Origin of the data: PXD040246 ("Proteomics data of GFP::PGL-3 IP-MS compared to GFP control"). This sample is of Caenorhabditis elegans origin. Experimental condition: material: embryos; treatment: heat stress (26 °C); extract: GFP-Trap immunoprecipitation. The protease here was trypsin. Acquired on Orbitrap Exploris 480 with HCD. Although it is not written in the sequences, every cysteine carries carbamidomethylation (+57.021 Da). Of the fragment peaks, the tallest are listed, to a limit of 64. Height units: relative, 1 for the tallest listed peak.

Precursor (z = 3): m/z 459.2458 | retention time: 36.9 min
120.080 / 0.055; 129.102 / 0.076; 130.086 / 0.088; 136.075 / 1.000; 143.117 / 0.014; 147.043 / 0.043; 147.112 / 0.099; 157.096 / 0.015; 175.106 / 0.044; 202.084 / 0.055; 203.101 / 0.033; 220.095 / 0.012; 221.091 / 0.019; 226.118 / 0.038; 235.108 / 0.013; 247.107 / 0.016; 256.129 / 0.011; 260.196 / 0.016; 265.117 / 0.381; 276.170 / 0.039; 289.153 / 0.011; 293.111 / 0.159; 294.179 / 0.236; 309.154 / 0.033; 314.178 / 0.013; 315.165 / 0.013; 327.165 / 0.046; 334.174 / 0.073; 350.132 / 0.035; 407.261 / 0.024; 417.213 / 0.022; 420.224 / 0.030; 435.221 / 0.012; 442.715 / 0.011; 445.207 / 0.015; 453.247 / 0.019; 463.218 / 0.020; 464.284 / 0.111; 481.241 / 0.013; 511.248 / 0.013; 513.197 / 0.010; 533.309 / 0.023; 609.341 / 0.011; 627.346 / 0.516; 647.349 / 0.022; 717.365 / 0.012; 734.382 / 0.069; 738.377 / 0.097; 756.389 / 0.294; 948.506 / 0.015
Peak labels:
- y1, 147.112
- y2, 260.196
- y3, 420.224
- y4, 533.309
- y5, 647.349
- y6, 734.382
- y8, 948.506
- b2, 203.101
- y1-H2O, 129.102
- y1-NH3, 130.086
- b5-H2O, 511.248
- a2, 175.106
Likeliest peptide: TTPQTLSNLCLK
Assignment confidence: 90%
Competing matches: none
Elemental formula: C58H102N16O20S
Calculated mass: 1374.7177 Da
Explained intensity: 13%
Precursor neutral mass: 1374.716 Da